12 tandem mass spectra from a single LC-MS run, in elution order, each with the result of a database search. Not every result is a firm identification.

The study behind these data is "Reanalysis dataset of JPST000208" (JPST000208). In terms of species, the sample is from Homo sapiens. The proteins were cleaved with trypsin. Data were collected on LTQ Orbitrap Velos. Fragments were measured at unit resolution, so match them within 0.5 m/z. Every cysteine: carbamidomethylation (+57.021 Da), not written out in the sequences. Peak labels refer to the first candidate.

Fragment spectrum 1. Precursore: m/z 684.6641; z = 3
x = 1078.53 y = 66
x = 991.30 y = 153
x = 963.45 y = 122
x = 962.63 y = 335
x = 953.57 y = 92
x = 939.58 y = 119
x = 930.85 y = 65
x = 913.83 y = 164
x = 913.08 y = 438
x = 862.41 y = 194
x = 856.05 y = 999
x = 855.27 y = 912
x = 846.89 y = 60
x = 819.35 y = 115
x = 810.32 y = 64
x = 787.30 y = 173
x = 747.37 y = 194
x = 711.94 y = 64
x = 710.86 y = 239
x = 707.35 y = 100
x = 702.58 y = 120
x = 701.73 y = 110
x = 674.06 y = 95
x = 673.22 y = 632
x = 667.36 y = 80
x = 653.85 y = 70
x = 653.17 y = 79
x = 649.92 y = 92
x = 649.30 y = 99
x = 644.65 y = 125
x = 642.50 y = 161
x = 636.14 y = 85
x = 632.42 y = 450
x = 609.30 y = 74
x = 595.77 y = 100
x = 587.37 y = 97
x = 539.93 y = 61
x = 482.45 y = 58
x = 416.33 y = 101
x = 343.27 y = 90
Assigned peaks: 343.27 is b3 | 416.33 is y3 | 595.77 is b11++ | 609.30 is y16+++ | 632.42 is y5 | 636.14 is b5 or y17-H2O+++ | 653.17 is b12++ | 673.22 is y12++ | 707.35 is b6 | 710.86 is b13++ | 747.37 is y6 | 787.30 is y14++ or b7-NH3 | 819.35 is b15++ | 855.27 is y15++ | 862.41 is y7 | 913.08 is y16++ | 939.58 is b17++ | 953.57 is y17-H2O++ | 962.63 is y17++ | 991.30 is y8
Suggested sequence: KVDHRAPGAEEDDSELQR
Estimated probability: 0.99
PTMs: none
Elemental formula: C83H134N28O33
Explained intensity: 63%
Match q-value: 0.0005
Taxon: Homo sapiens

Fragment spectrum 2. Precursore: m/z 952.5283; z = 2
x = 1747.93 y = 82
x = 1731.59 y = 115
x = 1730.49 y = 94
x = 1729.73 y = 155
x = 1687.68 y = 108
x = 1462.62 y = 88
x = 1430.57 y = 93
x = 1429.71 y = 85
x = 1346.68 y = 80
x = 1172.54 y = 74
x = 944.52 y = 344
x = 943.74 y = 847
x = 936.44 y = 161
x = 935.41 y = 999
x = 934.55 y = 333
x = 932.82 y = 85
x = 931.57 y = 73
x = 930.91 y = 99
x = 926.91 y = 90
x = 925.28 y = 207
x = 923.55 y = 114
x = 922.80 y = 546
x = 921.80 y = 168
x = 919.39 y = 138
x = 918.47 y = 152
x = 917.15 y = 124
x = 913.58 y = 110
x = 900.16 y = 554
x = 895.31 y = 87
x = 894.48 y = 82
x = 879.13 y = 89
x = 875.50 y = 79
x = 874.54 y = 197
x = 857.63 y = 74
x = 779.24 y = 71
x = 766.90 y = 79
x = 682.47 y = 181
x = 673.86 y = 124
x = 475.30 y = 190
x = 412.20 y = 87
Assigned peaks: 412.20 is b4 | 475.30 is y4 | 682.47 is y12++ | 917.15 is y16++ | 918.47 is y8-NH3 | 935.41 is y8 | 936.44 is y8 isotope | 943.74 is precursor-H2O++ | 1346.68 is y12-NH3 | 1429.71 is b13 | 1430.57 is b13 isotope | 1729.73 is b16
Suggested sequence: AIKVEQATKPSFESGRR
Estimated probability: 0.90
PTMs: none
Elemental formula: C82H138N26O26
Explained intensity: 42%
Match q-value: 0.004
Taxon: Homo sapiens

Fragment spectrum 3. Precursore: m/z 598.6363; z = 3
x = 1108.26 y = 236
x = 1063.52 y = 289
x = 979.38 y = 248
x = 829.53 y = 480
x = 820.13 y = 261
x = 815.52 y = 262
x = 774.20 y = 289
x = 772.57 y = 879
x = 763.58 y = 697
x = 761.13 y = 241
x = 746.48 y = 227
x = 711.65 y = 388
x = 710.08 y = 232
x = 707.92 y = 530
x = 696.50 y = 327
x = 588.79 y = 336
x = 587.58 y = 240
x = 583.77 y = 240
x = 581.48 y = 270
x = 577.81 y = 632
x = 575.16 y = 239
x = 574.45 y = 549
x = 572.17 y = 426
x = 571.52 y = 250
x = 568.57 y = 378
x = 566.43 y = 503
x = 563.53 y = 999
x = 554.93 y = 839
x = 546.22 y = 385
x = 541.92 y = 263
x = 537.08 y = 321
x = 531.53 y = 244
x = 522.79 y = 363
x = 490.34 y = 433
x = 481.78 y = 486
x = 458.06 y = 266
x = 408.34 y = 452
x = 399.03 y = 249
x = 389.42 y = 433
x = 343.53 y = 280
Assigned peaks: 389.42 is b6++ | 408.34 is y7++ | 490.34 is b8++ | 554.93 is b9++ | 696.50 is b12++ | 707.92 is y12++ | 772.57 is y13++ | 815.52 is y7 | 820.13 is y14-H2O++ | 979.38 is b8 | 1108.26 is b9
Suggested sequence: HIEHMESDELGLQKK
Estimated probability: 0.90
PTMs: none
Elemental formula: C76H124N22O26S
Explained intensity: 31%
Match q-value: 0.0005
Taxon: Homo sapiens

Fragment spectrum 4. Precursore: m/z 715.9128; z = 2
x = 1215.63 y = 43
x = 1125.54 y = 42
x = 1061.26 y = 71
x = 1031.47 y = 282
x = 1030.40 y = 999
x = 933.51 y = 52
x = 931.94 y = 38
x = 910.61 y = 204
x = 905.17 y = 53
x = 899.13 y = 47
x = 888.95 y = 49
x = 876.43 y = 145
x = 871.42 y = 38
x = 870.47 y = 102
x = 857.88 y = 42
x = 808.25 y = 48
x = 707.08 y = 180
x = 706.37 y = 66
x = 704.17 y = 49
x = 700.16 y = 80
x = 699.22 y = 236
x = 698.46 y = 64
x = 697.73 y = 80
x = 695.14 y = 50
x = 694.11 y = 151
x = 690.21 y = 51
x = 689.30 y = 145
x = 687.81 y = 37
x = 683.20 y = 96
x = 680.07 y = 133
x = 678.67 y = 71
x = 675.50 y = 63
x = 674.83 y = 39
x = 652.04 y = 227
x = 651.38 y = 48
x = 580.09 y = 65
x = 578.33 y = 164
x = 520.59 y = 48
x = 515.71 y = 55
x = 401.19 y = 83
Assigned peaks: 401.19 is b4 | 515.71 is y10++ | 652.04 is y13++ | 707.08 is precursor-H2O++ | 876.43 is y8 | 933.51 is y9 | 1030.40 is y10 | 1031.47 is y10 isotope | 1215.63 is y12
Suggested sequence: KSGKPGPFLLSGSR
Estimated probability: 0.90
PTMs: none
Elemental formula: C64H107N19O18
Explained intensity: 46%
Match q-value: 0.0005
Taxon: Homo sapiens

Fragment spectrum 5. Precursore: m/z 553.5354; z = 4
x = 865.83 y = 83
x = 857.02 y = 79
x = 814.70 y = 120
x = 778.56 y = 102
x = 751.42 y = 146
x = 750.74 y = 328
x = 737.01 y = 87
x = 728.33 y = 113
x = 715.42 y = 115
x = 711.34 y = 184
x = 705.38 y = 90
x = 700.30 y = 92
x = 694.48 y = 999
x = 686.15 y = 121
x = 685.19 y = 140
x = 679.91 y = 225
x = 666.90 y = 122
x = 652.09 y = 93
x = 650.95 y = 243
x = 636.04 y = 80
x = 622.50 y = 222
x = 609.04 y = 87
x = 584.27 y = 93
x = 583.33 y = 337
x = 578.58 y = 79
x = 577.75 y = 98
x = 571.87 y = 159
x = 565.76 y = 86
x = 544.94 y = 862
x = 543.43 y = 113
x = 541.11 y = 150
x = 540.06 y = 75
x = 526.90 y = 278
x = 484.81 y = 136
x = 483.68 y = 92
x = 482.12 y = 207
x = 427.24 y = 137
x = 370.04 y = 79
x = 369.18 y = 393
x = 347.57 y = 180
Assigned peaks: 369.18 is y3 | 370.04 is y3 isotope | 427.24 is b7++ | 482.12 is y4 | 484.81 is y9++ | 565.76 is b9++ | 583.33 is y5 | 584.27 is y5 isotope | 622.50 is b10++ | 679.91 is y12++ or b18+++ | 694.48 is b12++ | 711.34 is y6 | 715.42 is y13++ | 750.74 is b13++
Suggested sequence: CENKHIANYISGIQTIGHR
Estimated probability: 0.99
PTMs: only the fixed ones
Elemental formula: C94H151N31O29S
Explained intensity: 48%
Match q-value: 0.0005
Taxon: Homo sapiens

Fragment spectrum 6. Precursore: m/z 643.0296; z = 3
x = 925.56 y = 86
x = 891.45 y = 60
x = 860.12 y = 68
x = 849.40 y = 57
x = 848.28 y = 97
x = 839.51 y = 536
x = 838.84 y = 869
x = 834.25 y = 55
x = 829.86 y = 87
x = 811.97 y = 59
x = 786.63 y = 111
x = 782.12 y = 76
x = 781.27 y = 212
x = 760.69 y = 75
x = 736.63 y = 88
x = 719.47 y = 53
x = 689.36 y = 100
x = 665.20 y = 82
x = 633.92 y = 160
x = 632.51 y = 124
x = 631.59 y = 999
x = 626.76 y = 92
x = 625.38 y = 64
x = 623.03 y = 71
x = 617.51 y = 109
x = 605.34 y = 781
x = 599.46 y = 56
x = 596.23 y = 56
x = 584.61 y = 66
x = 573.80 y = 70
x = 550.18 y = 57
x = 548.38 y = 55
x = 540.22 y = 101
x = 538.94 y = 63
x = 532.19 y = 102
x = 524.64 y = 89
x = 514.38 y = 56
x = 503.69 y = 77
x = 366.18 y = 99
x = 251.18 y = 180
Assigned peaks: 251.18 is b2 | 366.18 is b3 | 532.19 is y9++ or b5-H2O | 540.22 is b10++ | 550.18 is b5 | 623.03 is y11-H2O++ | 631.59 is y11++ | 665.20 is b6 | 689.36 is y12++ | 719.47 is y6 | 781.27 is y14++ | 838.84 is y15++ | 848.28 is y7 | 849.40 is y7 isotope
Suggested sequence: LHDALDAKSKEFAQIIK
Estimated probability: 0.99
PTMs: none
Elemental formula: C87H143N23O26
Explained intensity: 49%
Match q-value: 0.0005
Taxon: Homo sapiens

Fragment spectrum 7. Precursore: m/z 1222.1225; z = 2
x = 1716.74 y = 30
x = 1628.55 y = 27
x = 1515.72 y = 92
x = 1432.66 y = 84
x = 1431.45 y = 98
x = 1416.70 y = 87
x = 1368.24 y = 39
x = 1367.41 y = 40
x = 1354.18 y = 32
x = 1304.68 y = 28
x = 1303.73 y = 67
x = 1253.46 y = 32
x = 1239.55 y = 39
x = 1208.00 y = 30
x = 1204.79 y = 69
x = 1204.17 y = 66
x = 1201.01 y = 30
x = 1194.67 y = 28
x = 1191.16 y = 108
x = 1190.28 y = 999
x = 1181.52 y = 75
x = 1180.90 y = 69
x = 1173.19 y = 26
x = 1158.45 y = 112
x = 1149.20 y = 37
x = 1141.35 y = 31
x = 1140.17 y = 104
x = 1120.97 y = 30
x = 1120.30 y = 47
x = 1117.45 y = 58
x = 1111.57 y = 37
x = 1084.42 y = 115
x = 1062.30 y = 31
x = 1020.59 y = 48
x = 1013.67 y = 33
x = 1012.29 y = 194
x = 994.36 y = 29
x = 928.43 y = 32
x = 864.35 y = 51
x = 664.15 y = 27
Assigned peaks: 928.43 is b8 | 994.36 is y10-H2O | 1012.29 is y10 | 1084.42 is y20++ | 1173.19 is b10-NH3 | 1190.28 is b10 | 1191.16 is b10 isotope | 1253.46 is y12 | 1416.70 is y13 | 1431.45 is b12 | 1515.72 is y14 | 1628.55 is y15
Suggested sequence: M[Oxidation]EKGEHSIVYLKPSYAFGSVGK
Estimated probability: 0.90
PTMs: oxidation on M1
Elemental formula: C111H171N27O33S
Explained intensity: 57%
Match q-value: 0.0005
Taxon: Homo sapiens

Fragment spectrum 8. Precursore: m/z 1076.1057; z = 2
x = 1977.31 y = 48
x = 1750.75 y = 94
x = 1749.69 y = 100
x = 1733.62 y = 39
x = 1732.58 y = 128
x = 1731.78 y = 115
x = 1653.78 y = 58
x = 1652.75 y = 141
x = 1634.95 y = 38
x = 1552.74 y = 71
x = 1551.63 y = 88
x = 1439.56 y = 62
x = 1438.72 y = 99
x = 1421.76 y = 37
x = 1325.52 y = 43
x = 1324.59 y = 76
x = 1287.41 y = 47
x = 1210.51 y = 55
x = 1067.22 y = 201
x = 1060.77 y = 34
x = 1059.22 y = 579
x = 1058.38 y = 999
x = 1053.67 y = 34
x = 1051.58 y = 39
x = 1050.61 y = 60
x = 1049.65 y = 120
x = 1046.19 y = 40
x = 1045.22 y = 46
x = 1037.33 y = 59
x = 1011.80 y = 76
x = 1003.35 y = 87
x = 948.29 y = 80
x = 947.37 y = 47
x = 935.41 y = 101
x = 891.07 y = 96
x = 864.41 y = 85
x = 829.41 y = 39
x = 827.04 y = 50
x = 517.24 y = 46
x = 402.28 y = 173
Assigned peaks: 402.28 is y3 | 517.24 is y4 | 864.41 is y7 | 891.07 is y15++ | 935.41 is y8 | 947.37 is y16++ | 1011.80 is y17++ | 1067.22 is precursor-H2O++ | 1210.51 is y10 | 1287.41 is b11 | 1324.59 is y11 | 1325.52 is y11 isotope | 1421.76 is y12-NH3 | 1438.72 is y12 | 1439.56 is y12 isotope | 1551.63 is y13 | 1552.74 is y13 isotope | 1652.75 is y14 | 1653.78 is y14 isotope | 1731.78 is b15-H2O | 1732.58 is b15-H2O isotope | 1749.69 is b15 | 1750.75 is b15 isotope
Suggested sequence: EQIKTLNNKFASFIDKVR
Estimated probability: 0.99
PTMs: none
Elemental formula: C97H159N27O28
Explained intensity: 46%
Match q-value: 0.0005

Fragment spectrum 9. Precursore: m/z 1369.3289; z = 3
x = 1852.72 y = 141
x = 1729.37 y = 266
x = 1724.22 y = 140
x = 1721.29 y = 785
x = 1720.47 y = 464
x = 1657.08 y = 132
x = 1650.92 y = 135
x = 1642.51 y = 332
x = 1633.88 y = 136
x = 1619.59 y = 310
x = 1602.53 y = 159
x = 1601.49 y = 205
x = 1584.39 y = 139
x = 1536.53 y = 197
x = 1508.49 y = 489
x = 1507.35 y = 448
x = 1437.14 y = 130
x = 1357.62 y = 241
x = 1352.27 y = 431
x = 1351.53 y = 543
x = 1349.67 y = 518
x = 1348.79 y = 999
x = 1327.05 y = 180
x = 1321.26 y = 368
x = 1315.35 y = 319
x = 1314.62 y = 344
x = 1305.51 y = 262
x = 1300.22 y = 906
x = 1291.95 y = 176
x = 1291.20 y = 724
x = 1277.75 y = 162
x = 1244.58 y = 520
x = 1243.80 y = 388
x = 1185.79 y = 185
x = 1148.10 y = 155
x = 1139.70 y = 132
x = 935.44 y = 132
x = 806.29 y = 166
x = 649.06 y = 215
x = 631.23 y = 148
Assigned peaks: 649.06 is b5 | 806.29 is y6 | 935.44 is y7 | 1243.80 is y20++ | 1277.75 is y31-H2O+++ or y31-NH3+++ | 1291.20 is b21-H2O++ | 1300.22 is b21++ | 1357.62 is b22++ | 1507.35 is y12 | 1508.49 is y12 isotope | 1536.53 is y25++ | 1601.49 is b13-H2O | 1602.53 is b13-H2O isotope | 1619.59 is b13 | 1650.92 is b27++ | 1729.37 is y28++
Suggested sequence: EKYIDQEELNKTKPIWTRNPDDITNEEYGEFYK
Estimated probability: 0.90
PTMs: none
Elemental formula: C184H273N45O62
Explained intensity: 40%
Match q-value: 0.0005
Taxon: Homo sapiens

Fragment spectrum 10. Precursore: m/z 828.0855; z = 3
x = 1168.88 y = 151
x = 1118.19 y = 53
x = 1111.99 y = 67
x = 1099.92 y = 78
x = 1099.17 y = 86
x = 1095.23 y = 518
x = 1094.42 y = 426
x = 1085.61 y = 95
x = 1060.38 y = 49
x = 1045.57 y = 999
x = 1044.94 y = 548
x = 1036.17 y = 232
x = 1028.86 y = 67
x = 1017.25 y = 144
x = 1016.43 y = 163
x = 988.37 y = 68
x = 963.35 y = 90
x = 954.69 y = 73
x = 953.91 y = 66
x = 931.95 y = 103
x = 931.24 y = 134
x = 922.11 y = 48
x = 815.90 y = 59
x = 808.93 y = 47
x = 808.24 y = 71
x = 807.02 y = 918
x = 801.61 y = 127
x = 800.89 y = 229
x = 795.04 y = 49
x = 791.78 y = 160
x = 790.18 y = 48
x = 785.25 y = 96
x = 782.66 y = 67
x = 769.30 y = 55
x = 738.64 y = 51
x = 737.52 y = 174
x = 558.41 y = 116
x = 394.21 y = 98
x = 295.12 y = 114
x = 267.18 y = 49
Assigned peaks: 267.18 is a2 | 295.12 is b2 | 394.21 is b3 | 558.41 is y4 | 737.52 is y12++ | 785.25 is b14++ | 795.04 is y13++ | 801.61 is y6 | 931.95 is y15++ | 963.35 is b17++ | 988.37 is y16++ | 1016.43 is y17++ | 1044.94 is b18++ or y18++ | 1085.61 is y19-H2O++ | 1094.42 is y19++ | 1118.19 is b19++ | 1168.88 is b20++
Suggested sequence: M[Oxidation]FVGGLSWDTSKKDLKDYFTK
Estimated probability: 0.99
PTMs: oxidation on M1
Elemental formula: C114H172N26O34S
Explained intensity: 37%
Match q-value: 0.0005
Taxon: Homo sapiens

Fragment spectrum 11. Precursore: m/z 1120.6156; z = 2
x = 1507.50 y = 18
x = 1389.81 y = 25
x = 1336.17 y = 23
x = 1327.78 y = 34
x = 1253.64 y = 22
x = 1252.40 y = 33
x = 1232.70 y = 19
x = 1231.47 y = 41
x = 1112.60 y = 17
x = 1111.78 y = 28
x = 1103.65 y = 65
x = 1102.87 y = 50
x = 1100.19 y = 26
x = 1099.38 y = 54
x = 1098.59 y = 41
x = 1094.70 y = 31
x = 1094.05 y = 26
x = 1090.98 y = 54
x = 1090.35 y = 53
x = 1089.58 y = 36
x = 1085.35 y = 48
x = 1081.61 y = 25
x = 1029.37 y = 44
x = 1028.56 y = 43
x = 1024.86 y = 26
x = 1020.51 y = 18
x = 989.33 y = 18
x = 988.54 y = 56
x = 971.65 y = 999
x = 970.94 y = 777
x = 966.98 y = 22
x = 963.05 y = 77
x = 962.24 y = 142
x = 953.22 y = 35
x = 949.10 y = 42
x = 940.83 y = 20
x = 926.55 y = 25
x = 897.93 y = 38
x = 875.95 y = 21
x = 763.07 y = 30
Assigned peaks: 962.24 is y18-H2O++ | 970.94 is y18++ | 988.54 is y10 | 1028.56 is y19++ | 1099.38 is y11-H2O | 1100.19 is y11-H2O isotope | 1231.47 is y12 | 1252.40 is b11
Suggested sequence: LADFGVLHRNELSGALTGLTR
Estimated probability: 0.90
PTMs: none
Elemental formula: C98H162N30O30
Explained intensity: 37%
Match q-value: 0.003
Taxon: Homo sapiens

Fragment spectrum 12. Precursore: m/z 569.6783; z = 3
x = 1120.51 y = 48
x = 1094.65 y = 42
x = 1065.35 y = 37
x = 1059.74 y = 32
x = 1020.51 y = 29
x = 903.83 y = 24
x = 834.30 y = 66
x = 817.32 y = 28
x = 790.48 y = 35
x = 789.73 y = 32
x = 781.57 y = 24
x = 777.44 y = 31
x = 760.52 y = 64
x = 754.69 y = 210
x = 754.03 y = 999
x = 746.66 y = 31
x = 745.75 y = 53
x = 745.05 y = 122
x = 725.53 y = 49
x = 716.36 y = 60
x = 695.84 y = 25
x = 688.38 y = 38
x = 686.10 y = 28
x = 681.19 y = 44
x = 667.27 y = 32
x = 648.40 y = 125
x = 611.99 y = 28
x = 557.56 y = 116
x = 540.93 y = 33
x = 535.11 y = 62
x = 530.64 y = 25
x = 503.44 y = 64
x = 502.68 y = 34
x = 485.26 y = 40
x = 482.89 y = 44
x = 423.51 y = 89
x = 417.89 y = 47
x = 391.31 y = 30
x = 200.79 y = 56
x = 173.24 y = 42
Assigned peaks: 417.89 is y7++ | 485.26 is b5 | 611.99 is y10++ | 648.40 is y5 | 725.53 is y12++ | 745.05 is y13-H2O++ | 754.03 is y13++ | 777.44 is y6 | 1059.74 is b10 | 1094.65 is y9
Suggested sequence: SLGNIKFIGELFKLK
Estimated probability: 0.60
Other candidates: SIGNIKFIGELFKLK (0.40)